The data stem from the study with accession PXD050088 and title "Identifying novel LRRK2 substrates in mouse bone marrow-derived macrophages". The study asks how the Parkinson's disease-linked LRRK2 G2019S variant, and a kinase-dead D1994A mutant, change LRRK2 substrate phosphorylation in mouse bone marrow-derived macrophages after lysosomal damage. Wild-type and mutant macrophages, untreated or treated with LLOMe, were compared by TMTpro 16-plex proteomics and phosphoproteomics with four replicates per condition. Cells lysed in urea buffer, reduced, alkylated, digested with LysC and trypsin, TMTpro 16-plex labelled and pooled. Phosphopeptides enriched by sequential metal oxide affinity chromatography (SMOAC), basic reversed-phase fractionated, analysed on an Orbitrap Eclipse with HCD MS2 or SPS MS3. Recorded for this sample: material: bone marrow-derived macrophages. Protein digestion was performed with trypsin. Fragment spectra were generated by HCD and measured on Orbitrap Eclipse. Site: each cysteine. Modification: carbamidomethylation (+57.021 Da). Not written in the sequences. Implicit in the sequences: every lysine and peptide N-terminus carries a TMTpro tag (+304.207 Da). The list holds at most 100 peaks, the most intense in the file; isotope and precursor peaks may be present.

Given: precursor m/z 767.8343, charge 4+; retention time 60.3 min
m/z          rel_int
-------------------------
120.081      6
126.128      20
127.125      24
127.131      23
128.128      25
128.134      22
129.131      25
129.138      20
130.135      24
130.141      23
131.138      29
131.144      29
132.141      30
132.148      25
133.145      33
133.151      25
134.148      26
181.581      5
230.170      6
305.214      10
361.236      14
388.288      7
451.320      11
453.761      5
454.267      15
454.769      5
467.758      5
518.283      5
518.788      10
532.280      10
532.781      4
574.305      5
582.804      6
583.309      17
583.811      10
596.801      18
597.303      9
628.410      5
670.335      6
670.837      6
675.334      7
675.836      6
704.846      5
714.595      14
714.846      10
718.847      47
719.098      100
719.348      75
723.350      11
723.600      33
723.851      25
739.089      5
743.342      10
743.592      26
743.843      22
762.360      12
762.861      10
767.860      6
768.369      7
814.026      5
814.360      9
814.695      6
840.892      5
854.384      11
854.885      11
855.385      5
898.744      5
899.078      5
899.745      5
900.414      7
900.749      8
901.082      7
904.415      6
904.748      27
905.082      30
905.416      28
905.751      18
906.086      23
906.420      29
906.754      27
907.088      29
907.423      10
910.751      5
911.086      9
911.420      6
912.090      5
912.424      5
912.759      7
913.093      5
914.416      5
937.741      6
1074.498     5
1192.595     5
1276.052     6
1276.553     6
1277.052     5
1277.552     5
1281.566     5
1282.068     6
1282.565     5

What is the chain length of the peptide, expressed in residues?
20 residues long.

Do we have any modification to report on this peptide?
Modified: yes (phosphorylation on S9 and phosphorylation on S11).

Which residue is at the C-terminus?
Lysine, i.e. K.

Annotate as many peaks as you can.
451.320 y1+ | 361.236 y4++ | 454.267 y6++ | 518.788 y7++ | 583.309 y8++ | 467.758 b5++ | 532.280 b6++ | 1192.595 b7+ | 596.801 b7++ | 670.335 b8++ | 574.305 y8-H2O++ | 675.334 y10-H3PO4++ | 628.410 b3-NH3+ | 704.846 b9-H3PO4++ | 762.360 b10-H3PO4++ | 743.342 p-H3PO4++++ | 120.081 imm. F | 305.214 cleaved tag | 126.128 reporter | 127.125 reporter | 127.131 reporter | 128.128 reporter | 128.134 reporter | 129.131 reporter | 129.138 reporter | 130.135 reporter | 130.141 reporter | 131.138 reporter | 131.144 reporter | 132.141 reporter | 132.148 reporter | 133.145 reporter | 133.151 reporter | 134.148 reporter | 454.769 y6++ iso1 | 532.781 b6++ iso1 | 583.811 y8++ iso1 | 597.303 b7++ iso1 | 670.837 b8++ iso1 | 675.836 y10-H3PO4++ iso1 | 743.592 p-H3PO4++++ iso1 | 743.843 p-H3PO4++++ iso2 | 762.861 b10-H3PO4++ iso1

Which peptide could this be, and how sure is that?
RIACEEEFS[Phospho]DS[Phospho]DEEGEGGRK [99%]